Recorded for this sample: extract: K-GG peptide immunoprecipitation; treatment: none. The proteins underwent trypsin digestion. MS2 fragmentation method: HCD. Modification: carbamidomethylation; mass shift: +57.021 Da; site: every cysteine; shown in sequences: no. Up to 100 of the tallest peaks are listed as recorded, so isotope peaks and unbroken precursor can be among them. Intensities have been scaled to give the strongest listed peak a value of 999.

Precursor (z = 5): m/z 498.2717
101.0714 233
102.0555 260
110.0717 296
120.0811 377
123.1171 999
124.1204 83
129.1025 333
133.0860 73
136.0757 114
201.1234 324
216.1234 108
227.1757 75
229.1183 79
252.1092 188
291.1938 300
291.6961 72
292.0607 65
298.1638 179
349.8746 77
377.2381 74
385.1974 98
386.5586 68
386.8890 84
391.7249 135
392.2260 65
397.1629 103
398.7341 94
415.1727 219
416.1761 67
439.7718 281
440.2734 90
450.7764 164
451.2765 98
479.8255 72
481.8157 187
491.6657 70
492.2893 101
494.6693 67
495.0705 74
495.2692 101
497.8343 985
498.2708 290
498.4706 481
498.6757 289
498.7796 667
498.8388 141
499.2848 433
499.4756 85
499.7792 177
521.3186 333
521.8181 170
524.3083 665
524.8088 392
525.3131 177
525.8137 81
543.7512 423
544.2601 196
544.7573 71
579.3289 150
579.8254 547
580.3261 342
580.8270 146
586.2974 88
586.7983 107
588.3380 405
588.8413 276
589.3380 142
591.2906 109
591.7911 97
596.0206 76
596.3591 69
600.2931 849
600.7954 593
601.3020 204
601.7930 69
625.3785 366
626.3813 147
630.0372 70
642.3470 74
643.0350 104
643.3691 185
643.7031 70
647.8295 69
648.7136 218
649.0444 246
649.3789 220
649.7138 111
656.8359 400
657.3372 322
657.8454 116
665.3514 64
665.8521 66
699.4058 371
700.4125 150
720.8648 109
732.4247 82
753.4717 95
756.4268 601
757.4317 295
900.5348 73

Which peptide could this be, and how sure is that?
HNYEGTLRDLLQFFKPRQPK
Confidence: confident, 99%
Other candidates: none close

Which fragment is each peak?
Imm-Q 101.0714, Imm-E 102.0555, Imm-H 110.0717, Imm-F 120.0811, y1-H2O 129.1025, Imm-Y 136.0757, internal DL-CO 201.1234, internal LL 227.1757, internal DL 229.1183, b2 252.1092, y8+++ 349.8746, y6++ 377.2381, b3-H2O 397.1629, b3 415.1727, b3 13C 416.1761, y7++ 450.7764, y7++ 13C 451.2765, prec-H2O^5 494.6693, prec^5 498.2708, prec^5 13C 498.4706, prec^5 13C2 498.6757, y8++ 524.3083, y8++ 13C 524.8088, y8++ 13C2 525.3131, y8++ 13C3 525.8137, b9++ 543.7512, y9-NH3++ 579.8254, y9-NH3++ 13C 580.3261, y9-NH3++ 13C2 580.8270, y9++ 588.3380, y9++ 13C 588.8413, y9++ 13C2 589.3380, b10-H2O++ 591.2906, b10-H2O++ 13C 591.7911, y14+++ 596.0206, y14+++ 13C 596.3591, b10++ 600.2931, b10++ 13C 600.7954, b10++ 13C2 601.3020, y5 625.3785, y5 13C 626.3813, b11-H2O++ 647.8295, y16+++ 648.7136, y16+++ 13C 649.0444, y16+++ 13C2 649.3789, y16+++ 13C3 649.7138, b11++ 656.8359, b11++ 13C 657.3372, b12++ 720.8648, y6 753.4717, y7 900.5348

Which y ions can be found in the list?
y5, y6, y7, y8, y9, y14 and y16.

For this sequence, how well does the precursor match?
That is an error of +1.5 ppm, since the calculated m/z is 498.2709.

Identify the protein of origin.
Ubiquitin carboxyl-terminal hydrolase 7 (USP7, Q93009), residues 855 to 874.